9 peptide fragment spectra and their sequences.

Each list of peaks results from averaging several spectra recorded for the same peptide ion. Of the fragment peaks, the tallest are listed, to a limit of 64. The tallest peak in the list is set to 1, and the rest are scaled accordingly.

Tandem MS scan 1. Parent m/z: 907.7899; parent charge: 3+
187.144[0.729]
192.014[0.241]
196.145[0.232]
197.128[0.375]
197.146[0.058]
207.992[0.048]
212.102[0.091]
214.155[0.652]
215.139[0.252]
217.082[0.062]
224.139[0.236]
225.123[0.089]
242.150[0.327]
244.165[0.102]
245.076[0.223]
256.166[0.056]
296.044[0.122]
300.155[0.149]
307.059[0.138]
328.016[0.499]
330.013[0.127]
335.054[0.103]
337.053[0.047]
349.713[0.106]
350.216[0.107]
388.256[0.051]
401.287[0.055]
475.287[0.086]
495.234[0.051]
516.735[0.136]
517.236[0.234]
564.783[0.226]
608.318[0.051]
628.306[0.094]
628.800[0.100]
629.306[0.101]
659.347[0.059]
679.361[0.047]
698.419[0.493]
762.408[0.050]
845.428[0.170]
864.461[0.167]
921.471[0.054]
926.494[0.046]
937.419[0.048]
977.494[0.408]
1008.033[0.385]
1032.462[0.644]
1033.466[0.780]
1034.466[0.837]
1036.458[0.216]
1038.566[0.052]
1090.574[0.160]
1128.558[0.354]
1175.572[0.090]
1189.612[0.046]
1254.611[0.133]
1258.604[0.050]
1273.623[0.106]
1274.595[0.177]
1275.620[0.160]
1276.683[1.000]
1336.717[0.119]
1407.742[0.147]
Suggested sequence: TLGTAAC[Carbamidomethyl]PPYHI[Dioxidation]AFVIGGTSAETNLK
How sure: 90%
Modified residues: carbamidomethylation on C7 and dioxidation on I12
Intensity explained: 39%
Order taken from the database: T1-L2, G3-Y10, H11-I12, G17-T19, S20-E22, T23-K26
Peak identities: 1034.466 [b10 M+2] | 1033.466 [b10 M+1] | 187.144 [a2] | 1032.462 [b10] | 977.494 [y10] | 197.128 [b2-H2O] | 215.139 [b2] | 517.236 [internal YHI[Dioxidation]A] | 845.428 [y16 2+] | 1090.574 [y11] | 1407.742 [y14] | 1336.717 [y13] | 244.165 [a3] | 475.287 [y4] | 495.234 [internal PPYH] | 762.408 [y7] | 1189.612 [y12]

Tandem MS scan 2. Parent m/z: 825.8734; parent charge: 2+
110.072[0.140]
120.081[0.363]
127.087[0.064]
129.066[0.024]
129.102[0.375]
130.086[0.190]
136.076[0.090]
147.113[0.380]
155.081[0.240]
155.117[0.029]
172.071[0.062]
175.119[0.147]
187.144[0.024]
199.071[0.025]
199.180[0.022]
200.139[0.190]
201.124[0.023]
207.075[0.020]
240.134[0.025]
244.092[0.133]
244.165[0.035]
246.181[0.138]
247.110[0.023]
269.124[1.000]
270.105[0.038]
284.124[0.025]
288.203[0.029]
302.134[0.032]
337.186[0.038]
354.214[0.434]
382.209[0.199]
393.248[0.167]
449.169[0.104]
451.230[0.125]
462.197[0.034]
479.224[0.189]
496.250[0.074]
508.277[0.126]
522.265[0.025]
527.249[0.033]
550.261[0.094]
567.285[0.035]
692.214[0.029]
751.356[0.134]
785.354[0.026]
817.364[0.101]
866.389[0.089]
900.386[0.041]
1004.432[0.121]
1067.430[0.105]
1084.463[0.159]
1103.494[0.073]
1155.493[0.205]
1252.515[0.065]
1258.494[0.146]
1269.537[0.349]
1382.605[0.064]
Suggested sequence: PGNINAW[Dioxidation]DNEDFVK
How sure: 99%
Modified residues: dioxidation on W7
Intensity explained: 79%
Order taken from the database: P1-G2, N9-E10
Peak identities: 269.124 [b3] | 354.214 [a4] | 147.113 [y1] | 129.102 [y1-H2O] | 120.081 [imm(F)] | 1269.537 [y10] | 155.081 [b2] | 1155.493 [y9] | 382.209 [b4] | 130.086 [y1-NH3] | 479.224 [b5-NH3] | 393.248 [y3] | 1084.463 [y8] | 1258.494 [b11] | 246.181 [y2] | 751.356 [y6] | 244.092 [internal NE] | 508.277 [y4] | 1067.430 [y8-NH3] | 817.364 [precursor-NH3 2+] | 550.261 [b6-NH3] | 866.389 [y7] | 496.250 [b5] | 1252.515 [y10-NH3] | 1382.605 [y11] | 127.087 [a2] | 172.071 [internal GN] | 900.386 [b8] | 567.285 [b6] | 785.354 [b7]

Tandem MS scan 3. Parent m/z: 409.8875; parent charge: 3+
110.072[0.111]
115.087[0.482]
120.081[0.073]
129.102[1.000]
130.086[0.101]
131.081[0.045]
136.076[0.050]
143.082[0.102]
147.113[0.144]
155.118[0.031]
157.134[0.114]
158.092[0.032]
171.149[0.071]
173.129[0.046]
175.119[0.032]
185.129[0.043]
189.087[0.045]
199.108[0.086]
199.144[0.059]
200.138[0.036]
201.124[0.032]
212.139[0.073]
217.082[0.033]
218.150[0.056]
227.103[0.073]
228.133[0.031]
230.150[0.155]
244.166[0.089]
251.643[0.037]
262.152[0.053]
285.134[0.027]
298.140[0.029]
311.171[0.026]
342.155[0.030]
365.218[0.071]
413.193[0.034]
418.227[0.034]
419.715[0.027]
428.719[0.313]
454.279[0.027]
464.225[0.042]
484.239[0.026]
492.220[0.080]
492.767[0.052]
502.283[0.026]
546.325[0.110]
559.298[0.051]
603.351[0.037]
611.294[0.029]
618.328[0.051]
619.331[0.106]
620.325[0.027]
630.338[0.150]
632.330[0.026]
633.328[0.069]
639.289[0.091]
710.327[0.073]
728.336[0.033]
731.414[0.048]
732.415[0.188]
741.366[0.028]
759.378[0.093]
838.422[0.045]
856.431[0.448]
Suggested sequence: [Carbamyl]-VTKPEAGHFAK
How sure: 98%
Modified residues: carbamylation on the N-terminus
Intensity explained: 71%
Order taken from the database: none
Peak identities: 129.102 [y1-H2O] | 115.087 [a1] | 856.431 [y8] | 428.719 [y8 2+] | 230.150 [internal TK] | 630.338 [y6] | 147.113 [y1] | 110.072 [imm(H)] | 143.082 [b1] | 130.086 [y1-NH3] | 759.378 [y7] | 639.289 [internal PEAGHF] | 199.108 [internal PE-CO] | 492.220 [internal PEAGH] | 120.081 [imm(F)] | 212.139 [internal TK-H2O] | 227.103 [internal PE] | 365.218 [y3] | 218.150 [y2] | 492.767 [y9 2+] | 559.298 [y5] | 838.422 [y8-H2O] | 251.643 [y4 2+] | 200.138 [y2-H2O] | 413.193 [internal AGHF] | 201.124 [y2-NH3] | 342.155 [internal GHF] | 298.140 [internal PEA] | 741.366 [y7-H2O] | 419.715 [y8-H2O 2+] | 285.134 [internal HF] | 502.283 [y4]

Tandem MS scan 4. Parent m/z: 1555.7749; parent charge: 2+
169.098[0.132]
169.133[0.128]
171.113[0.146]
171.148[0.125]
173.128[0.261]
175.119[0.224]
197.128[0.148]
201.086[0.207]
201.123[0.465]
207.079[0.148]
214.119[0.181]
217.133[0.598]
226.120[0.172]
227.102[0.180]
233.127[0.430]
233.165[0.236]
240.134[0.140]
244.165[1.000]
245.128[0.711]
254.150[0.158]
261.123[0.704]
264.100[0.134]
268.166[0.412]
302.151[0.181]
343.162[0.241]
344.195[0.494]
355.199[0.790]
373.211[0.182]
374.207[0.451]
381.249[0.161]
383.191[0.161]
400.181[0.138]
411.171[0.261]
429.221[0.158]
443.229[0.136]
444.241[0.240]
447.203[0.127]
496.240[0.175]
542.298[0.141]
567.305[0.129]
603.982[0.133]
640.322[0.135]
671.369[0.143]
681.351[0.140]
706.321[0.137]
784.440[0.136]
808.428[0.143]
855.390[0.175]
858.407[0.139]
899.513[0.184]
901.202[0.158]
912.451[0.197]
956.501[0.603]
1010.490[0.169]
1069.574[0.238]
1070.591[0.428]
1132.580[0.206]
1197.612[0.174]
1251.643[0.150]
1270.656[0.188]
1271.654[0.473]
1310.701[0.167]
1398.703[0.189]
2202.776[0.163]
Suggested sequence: PYISVLTDPTM[Oxidation]GGVSASFAMLGDLNIAEPK
How sure: 85%
Runners-up: none of these - 15%
Modified residues: oxidation on M11
Intensity explained: 41%
Order taken from the database: P1-Y2, S4-F18, A19-M20, N25-I26, P29-K30
Peak identities: 244.165 [y2] | 355.199 [y3-H2O] | 261.123 [b2] | 956.501 [y9] | 1271.654 [y12] | 374.207 [b3] | 233.127 [a2] | 343.162 [internal DLN] | 444.241 [y4] | 1069.574 [y10] | 899.513 [y8] | 373.211 [y3] | 302.151 [internal MLG] | 214.119 [internal GGV] | 671.369 [y6] | 542.298 [b5-H2O] | 400.181 [internal GDLN] | 784.440 [y7] | 443.229 [b4-H2O]

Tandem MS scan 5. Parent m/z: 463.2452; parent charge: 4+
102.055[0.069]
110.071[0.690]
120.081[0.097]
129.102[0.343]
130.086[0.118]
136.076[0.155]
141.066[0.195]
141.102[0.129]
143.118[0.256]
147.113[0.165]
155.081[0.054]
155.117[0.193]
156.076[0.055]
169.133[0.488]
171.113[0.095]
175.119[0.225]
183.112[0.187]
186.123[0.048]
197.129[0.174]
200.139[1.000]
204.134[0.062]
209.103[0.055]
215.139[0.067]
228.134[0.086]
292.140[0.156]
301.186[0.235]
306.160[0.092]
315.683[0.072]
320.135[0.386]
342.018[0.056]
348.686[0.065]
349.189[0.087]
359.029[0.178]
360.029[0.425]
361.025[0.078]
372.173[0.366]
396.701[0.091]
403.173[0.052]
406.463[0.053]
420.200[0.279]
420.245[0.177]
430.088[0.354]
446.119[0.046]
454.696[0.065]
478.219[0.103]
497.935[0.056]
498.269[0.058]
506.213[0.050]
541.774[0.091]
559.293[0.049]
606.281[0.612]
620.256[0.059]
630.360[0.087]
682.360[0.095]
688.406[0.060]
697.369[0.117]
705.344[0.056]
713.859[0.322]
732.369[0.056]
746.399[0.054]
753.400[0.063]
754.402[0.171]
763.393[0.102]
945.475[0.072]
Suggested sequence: NIPVGSTVHNVEM[Carbamyl]KPGK
How sure: 99%
Modified residues: carbamylation on M13
Intensity explained: 33%
Order taken from the database: N1-I2, G5-V8, N10-V11, E12-K14
Peak identities: 200.139 [a2] | 110.071 [imm(H)] | 129.102 [y1-H2O] | 713.859 [y13 2+] | 301.186 [y3] | 147.113 [y1] | 130.086 [y1-NH3] | 763.393 [y14 2+] | 541.774 [y9 2+] | 228.134 [b2] | 945.475 [y8] | 102.055 [imm(E)] | 204.134 [y2] | 705.344 [y13-NH3 2+] | 732.369 [y6] | 406.463 [y15 4+] | 186.123 [y2-H2O]

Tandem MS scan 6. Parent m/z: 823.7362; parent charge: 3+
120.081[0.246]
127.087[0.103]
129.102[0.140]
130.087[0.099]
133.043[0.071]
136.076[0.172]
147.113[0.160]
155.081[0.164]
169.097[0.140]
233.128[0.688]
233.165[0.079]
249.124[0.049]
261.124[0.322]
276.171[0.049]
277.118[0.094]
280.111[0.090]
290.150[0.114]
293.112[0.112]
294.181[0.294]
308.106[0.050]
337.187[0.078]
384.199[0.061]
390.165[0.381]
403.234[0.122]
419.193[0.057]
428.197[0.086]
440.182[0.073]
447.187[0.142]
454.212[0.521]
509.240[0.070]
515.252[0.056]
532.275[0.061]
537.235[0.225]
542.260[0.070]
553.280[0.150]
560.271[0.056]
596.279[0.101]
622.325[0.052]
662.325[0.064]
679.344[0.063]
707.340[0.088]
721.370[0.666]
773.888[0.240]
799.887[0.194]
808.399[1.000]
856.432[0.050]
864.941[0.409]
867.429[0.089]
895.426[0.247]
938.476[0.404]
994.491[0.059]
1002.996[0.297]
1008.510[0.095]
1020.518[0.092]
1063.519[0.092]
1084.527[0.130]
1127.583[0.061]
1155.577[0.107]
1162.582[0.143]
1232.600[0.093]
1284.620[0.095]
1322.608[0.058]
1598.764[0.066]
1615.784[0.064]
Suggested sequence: LGPYEFICTGRPDEGIPAVC[Carbamidomethyl]FK
How sure: 90%
Modified residues: carbamidomethylation on C20
Intensity explained: 40%
Order taken from the database: L1-E5, I7-C8, T9-R11, P12-D13, E14-I16, P17-A18
Peak identities: 721.370 [y6] | 454.212 [y3] | 390.165 [internal PYE] | 294.181 [y2] | 120.081 [imm(F)] | 773.888 [y14 2+] | 537.235 [internal PYEF] | 136.076 [imm(Y)] | 147.113 [y1] | 553.280 [y4] | 447.187 [internal GPYE] | 129.102 [y1-H2O] | 130.087 [y1-NH3] | 1232.600 [y11] | 1020.518 [y9] | 707.340 [b6] | 428.197 [internal PAVC[Carbamidomethyl]] | 440.182 [internal YEF] | 133.043 [imm(C(cam))] | 542.260 [b5-H2O] | 679.344 [a6] | 532.275 [a5] | 560.271 [b5] | 276.171 [y2-H2O]

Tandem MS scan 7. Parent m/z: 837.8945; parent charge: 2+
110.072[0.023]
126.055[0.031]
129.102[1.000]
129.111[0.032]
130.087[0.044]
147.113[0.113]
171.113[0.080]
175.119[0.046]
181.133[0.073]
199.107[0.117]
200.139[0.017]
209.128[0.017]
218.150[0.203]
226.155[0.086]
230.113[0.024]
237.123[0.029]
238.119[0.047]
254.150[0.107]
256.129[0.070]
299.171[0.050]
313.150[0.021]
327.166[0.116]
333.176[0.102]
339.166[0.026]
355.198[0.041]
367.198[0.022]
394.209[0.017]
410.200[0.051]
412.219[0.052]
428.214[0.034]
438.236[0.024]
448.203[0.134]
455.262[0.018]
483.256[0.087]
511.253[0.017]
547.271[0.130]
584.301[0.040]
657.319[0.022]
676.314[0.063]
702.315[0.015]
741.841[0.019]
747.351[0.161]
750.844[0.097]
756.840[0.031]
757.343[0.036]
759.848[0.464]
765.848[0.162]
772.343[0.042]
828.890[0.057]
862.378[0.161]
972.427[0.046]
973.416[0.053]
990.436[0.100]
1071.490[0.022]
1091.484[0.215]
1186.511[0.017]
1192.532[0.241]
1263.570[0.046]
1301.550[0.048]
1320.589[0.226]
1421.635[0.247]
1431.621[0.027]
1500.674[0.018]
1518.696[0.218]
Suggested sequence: [Carbamidomethyl]-VPTGATTQDAEVDDAK
How sure: 99%
Modified residues: carbamidomethylation on the N-terminus
Intensity explained: 85%
Order taken from the database: none
Peak identities: 129.102 [a1] | 759.848 [y15 2+] | 1421.635 [y14] | 1192.532 [y11] | 1320.589 [y13] | 1518.696 [y15] | 1091.484 [y10] | 218.150 [y2] | 747.351 [y7] | 862.378 [y8] | 448.203 [y4] | 547.271 [y5] | 199.107 [internal PT] | 327.166 [internal PTGA] | 147.113 [y1] | 254.150 [b2] | 333.176 [y3] | 990.436 [y9] | 750.844 [y15-H2O 2+] | 483.256 [b5] | 226.155 [a2] | 171.113 [internal PT-CO] | 256.129 [internal PTG] | 676.314 [y6] | 828.890 [precursor-H2O 2+] | 973.416 [y9-NH3] | 412.219 [b4] | 238.119 [internal PTG-H2O] | 972.427 [y9-H2O] | 1263.570 [y12] | 130.087 [y1-NH3] | 355.198 [b3] | 584.301 [b6] | 428.214 [internal PTGAT] | 230.113 [internal TQ] | 455.262 [a5] | 1500.674 [y15-H2O] | 200.139 [y2-H2O] | 394.209 [b4-H2O] | 702.315 [y14-H2O 2+]

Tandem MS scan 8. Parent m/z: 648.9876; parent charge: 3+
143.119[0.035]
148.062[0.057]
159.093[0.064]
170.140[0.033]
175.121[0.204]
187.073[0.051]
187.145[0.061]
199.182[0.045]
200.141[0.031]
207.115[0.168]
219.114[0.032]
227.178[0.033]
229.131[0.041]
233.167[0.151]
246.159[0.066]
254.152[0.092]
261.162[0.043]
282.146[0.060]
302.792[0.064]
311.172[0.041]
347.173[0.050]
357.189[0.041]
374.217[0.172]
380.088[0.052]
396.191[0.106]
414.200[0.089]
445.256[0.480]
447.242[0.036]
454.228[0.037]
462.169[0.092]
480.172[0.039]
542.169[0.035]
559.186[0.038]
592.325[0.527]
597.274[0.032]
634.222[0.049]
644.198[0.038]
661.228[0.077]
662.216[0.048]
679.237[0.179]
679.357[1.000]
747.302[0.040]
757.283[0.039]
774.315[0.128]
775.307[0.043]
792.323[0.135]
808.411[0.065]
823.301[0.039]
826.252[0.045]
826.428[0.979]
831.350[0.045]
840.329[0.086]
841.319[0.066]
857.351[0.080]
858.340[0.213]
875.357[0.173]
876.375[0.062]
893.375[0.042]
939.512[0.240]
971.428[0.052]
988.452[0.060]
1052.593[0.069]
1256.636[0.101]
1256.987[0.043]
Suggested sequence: EGINC[Trioxidation]NLTLLFSFAQAR
How sure: 99%
Modified residues: trioxidation on C5
Intensity explained: 75%
Order taken from the database: E1-G2, I3-N4, C5-N6
Peak identities: 679.357 [y6] | 826.428 [y7] | 592.325 [y5] | 445.256 [y4] | 939.512 [y8] | 175.121 [y1] | 679.237 [b6] | 875.357 [b8-H2O] | 374.217 [y3] | 233.167 [internal LF-CO] | 792.323 [b7] | 774.315 [b7-H2O] | 396.191 [b4-H2O] | 414.200 [b4] | 661.228 [b6-H2O] | 1052.593 [y9] | 246.159 [y2] | 808.411 [y7-H2O] | 876.375 [b8-H2O M+1] | 988.452 [b9-H2O] | 282.146 [b3-H2O] | 380.088 [internal NC[Trioxidation]N] | 187.073 [b2] | 347.173 [internal FAQ] | 662.216 [b6-NH3] | 199.182 [internal LL-CO] | 775.307 [b7-NH3] | 261.162 [internal LF] | 893.375 [b8] | 229.131 [y2-NH3] | 357.189 [y3-NH3] | 480.172 [internal C[Trioxidation]NLT] | 227.178 [internal LL] | 219.114 [internal FA]

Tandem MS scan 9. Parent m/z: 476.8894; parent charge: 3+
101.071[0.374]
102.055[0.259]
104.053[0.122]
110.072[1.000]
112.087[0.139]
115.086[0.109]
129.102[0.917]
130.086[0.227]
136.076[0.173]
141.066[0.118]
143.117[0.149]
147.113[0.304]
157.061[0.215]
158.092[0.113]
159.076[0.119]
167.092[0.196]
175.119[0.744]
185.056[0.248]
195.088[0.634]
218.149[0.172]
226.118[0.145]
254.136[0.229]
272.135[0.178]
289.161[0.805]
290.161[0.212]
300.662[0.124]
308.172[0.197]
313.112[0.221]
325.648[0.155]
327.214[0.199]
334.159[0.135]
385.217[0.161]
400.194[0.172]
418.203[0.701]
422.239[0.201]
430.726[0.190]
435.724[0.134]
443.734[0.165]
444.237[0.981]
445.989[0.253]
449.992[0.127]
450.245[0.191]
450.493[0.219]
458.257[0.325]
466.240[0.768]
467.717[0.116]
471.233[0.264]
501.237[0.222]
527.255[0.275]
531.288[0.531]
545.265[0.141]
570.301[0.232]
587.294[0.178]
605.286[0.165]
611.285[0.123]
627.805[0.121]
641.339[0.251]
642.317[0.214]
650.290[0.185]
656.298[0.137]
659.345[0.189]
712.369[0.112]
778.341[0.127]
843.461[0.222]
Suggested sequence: HGLGM[Oxidation]S[Propionyl]DQIENR
How sure: 99%
Modified residues: oxidation on M5 and propionylation on S6
Intensity explained: 41%
Order taken from the database: H1-G2, G4-D7
Peak identities: 110.072 [imm(H)] | 289.161 [y2] | 175.119 [y1] | 418.203 [y3] | 195.088 [b2] | 531.288 [y4] | 101.071 [imm(Q)] | 102.055 [imm(E)] | 641.339 [y5-H2O] | 642.317 [y5-NH3] | 290.161 [b3-H2O] | 308.172 [b3] | 167.092 [a2] | 659.345 [y5] | 272.135 [y2-NH3] | 400.194 [y3-H2O] | 112.087 [imm(R-NH3)] | 104.053 [imm(M)] | 158.092 [y1-NH3]

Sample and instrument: Material from Escherichia coli was analysed. Acquired with HCD fragmentation.